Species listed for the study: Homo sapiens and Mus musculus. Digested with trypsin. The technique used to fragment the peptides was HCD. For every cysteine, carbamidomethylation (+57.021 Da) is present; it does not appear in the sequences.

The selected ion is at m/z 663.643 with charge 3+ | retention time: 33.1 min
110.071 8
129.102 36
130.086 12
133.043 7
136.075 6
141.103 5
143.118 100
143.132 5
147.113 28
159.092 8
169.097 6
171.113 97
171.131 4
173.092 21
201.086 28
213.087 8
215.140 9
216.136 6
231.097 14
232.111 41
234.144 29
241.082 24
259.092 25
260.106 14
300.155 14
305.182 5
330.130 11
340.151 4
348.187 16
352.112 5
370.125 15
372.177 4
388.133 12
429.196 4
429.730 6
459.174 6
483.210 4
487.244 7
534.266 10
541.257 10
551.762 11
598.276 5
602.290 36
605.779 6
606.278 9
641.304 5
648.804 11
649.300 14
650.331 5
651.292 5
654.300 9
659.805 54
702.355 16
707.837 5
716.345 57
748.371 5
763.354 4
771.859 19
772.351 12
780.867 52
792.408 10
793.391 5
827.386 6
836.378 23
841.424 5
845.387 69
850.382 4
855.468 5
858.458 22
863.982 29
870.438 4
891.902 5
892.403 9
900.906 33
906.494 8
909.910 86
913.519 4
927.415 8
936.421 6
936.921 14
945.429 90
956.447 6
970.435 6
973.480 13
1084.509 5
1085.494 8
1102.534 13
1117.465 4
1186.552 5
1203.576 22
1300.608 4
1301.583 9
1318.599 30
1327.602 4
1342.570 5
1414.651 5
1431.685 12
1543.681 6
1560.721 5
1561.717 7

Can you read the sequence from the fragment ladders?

The 3+ precursor ion, m/z 663.643, has neutral mass 1987.907 Da.

y fragments, read from the C-terminus, starting with one water and one proton (19.018):
y1 147.113: +128.095 = K
y2 234.144: +87.031 = S
y3 348.187: +114.043 = N
y4 534.266: +186.079 = W
y6 702.355: +168.089 = a gap (could be A + P, in either order)
y7 858.458: +156.103 = R
y8 973.480: +115.022 = D
y9 1102.534: +129.054 = E
y10 1203.576: +101.042 = T
y11 1318.599: +115.023 = D
y12 1431.685: +113.086 = L/I
y13 1560.721: +129.036 = E
Mass difference, last y ion to MH+: 428.19 = a stretch that the mass alone does not identify

For the b series, read from the N-terminus and start from a proton (1.007):
b2 171.113: +170.106 = a gap (could be A + V, or G + L/I, in either order)
b3 300.155: +129.042 = E
b4 429.196: +129.041 = E

Sequence with mass gaps: [170.106]EEELDTEDR[168.089]WNSK. L = Leu or Ile.

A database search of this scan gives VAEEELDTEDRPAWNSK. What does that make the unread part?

Gap 170.106 -> VA (170.106)
Gap 168.089 -> PA (168.090)
The peptide's calculated mass is 1987.912 Da.

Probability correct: 99%
Ion assignments: [(129.102, "y1-H2O+"), (130.086, "y1-NH3+"), (141.103, "int. PA-CO"), (143.118, "a2+"), (147.113, "y1+"), (159.092, "Imm-W"), (169.097, "int. PA"), (171.113, "b2+"), (173.092, "int. AE-CO"), (201.086, "int. AE"), (213.087, "int. TE-H2O"), (216.136, "y2-H2O+"), (231.097, "int. TE"), (234.144, "y2+"), (241.082, "int. EE-H2O"), (259.092, "int. EE"), (300.155, "b3+"), (330.130, "int. AEE"), (348.187, "y3+"), (370.125, "int. EEE-H2O"), (372.177, "int. EEL"), (388.133, "int. EEE"), (429.196, "b4+"), (429.730, "y7++"), (459.174, "int. AEEE"), (487.244, "y8++"), (534.266, "y4+"), (551.762, "y9++"), (602.290, "y10++"), (651.292, "y11-NH3++"), (659.805, "y11++"), (702.355, "y6+"), (707.837, "y12-NH3++"), (716.345, "y12++"), (771.859, "y13-H2O++"), (772.351, "y13-NH3++"), (780.867, "y13++"), (836.378, "y14-H2O++"), (841.424, "y7-NH3+"), (845.387, "y14++"), (858.458, "y7+"), (900.906, "y15-H2O++"), (909.910, "y15++"), (936.421, "y16-H2O++"), (936.921, "y16-NH3++"), (945.429, "y16++"), (973.480, "y8+"), (1084.509, "y9-H2O+"), (1085.494, "y9-NH3+"), (1102.534, "y9+"), (1186.552, "y10-NH3+"), (1203.576, "y10+"), (1301.583, "y11-NH3+"), (1318.599, "y11+"), (1414.651, "y12-NH3+"), (1431.685, "y12+"), (1560.721, "y13+"), (1561.717, "y13+ 13C")]